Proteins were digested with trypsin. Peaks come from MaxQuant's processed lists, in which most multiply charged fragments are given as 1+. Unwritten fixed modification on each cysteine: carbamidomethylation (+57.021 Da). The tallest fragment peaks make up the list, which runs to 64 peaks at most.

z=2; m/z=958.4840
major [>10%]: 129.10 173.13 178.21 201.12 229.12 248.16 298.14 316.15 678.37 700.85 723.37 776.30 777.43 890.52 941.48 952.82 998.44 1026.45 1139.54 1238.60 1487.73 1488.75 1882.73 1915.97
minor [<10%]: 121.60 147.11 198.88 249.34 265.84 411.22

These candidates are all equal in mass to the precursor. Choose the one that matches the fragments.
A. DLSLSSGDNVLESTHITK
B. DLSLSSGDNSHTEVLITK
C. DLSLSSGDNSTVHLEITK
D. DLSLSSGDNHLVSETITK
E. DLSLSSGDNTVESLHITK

Answer: D
Matched b and y fragment ions: 6 for A, 6 for B, 6 for C, 12 for D and 6 for E.

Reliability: 99%
Assignments:
1915.97 precursor
201.12 a2
316.15 b3
248.16 y2
298.14 b3-H2O
1238.60 b12
678.37 y6
229.12 b2
1487.73 y14
777.43 y7
890.52 y8
1139.54 b11
1026.45 b10
129.10 y1-H2O
700.85 y13^2+
147.11 y1
411.22 b4-H2O